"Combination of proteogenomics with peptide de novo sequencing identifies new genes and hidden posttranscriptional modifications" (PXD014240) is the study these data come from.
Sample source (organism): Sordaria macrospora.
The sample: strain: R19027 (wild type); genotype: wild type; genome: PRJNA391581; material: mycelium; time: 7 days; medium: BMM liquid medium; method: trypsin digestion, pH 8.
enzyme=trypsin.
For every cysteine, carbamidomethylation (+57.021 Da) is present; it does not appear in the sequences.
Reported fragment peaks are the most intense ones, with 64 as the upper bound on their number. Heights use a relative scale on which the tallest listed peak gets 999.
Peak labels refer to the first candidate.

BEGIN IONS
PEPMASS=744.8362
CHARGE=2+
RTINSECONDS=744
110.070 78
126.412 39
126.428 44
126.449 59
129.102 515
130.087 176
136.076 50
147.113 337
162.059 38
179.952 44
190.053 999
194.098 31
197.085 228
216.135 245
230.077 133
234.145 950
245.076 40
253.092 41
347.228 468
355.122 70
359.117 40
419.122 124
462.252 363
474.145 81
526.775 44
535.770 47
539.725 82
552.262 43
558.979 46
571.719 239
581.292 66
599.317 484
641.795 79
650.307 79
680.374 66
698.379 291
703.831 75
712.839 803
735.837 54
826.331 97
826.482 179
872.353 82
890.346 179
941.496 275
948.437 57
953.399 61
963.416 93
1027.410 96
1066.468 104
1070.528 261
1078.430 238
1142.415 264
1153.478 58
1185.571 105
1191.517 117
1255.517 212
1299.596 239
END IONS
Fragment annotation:
| m/z | ion |
|---|---|
| 110.07 | imm H |
| 129.10 | y1-H2O |
| 130.09 | y1-NH3 |
| 147.11 | y1 |
| 162.06 | a1 |
| 190.05 | b1 |
| 216.14 | y2-H2O |
| 230.08 | int ND |
| 234.15 | y2 |
| 245.08 | int DE |
| 253.09 | int HD |
| 347.23 | y3 |
| 355.12 | b3-CH4SO |
| 359.12 | int NDE |
| 419.12 | b3 |
| 462.25 | y4 |
| 474.15 | int NDED |
| 526.78 | y9-H2O++ |
| 535.77 | y9++ |
| 571.72 | b9++ |
| 581.29 | y5-H2O |
| 599.32 | y5 |
| 641.80 | y11-NH3++ |
| 650.31 | y11++ |
| 680.37 | y6-H2O |
| 698.38 | y6 |
| 735.84 | p-H2O++ |
| 826.48 | y7 |
| 872.35 | b7-H2O |
| 890.35 | b7 |
| 941.50 | y8 |
| 963.42 | b8-CH4SO |
| 1027.41 | b8 |
| 1070.53 | y9 |
| 1078.43 | b9-CH4SO |
| 1142.42 | b9 |
| 1185.57 | y10 |
| 1191.52 | b10-CH4SO |
| 1255.52 | b10 |
| 1299.60 | y11 |
Possible peptides:
- [Acetyl]-M[Oxidation]NDEDKVHDISK (confidence 99%)
Modified residues: acetylation on the N-terminus and oxidation on M1
Mass error: +1.1 ppm
Explained intensity: 82%
Cleavages seen: 11 of 11
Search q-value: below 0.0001
Taxon: Sordaria macrospora
Order taken from the database: none